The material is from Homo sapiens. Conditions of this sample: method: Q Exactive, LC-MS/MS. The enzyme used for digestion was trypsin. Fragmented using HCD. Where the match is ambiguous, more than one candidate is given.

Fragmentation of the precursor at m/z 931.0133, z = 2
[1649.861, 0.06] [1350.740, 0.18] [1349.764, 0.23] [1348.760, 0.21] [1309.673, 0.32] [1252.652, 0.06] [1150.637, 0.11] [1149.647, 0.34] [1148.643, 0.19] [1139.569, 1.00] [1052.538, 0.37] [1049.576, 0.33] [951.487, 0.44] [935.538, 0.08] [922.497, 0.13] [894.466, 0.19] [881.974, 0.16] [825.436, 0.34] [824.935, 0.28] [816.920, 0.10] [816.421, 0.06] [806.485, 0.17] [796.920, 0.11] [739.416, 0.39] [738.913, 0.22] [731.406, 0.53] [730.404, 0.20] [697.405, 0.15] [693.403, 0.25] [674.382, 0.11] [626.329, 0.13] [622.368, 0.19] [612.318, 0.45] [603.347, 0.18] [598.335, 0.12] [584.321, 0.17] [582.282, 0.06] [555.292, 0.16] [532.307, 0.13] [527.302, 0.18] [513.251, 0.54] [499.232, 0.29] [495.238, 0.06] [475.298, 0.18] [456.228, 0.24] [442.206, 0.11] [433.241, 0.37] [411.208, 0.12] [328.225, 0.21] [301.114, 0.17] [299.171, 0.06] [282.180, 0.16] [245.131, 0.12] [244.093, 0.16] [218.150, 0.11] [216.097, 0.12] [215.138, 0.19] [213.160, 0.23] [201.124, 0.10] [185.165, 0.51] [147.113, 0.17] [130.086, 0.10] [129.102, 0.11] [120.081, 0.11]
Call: VIGN[Deamidated]QSLVNELAFTARK
Confidence: 95%
Next best: VIGNQ[Deamidated]SLVNELAFTARK [5%]
Modified residues: deamidation on N4; Molecular formula: C82H137N23O26; Monoisotopic mass: 1860.0105 Da; Error: +0.8 ppm; Taxon: Homo sapiens; Measured neutral mass: 1860.012 Da
Identified fragments under the best match:
120.08	Imm-F
129.10	y1-H2O
130.09	y1-NH3
147.11	y1
185.17	a2
213.16	b2
301.11	internal GN[Deamidated]Q
475.30	y4
582.28	b6-H2O
622.37	y5
693.40	y6
730.40	y13-NH3^2
738.91	y13^2
806.49	y7
816.42	y15-NH3^2
816.92	y15-NH3^2 13C
824.94	y15^2
825.44	y15^2 13C
922.50	precursor-NH3^2
935.54	y8
1049.58	y9
1148.64	y10
1348.76	y12
1349.76	y12 13C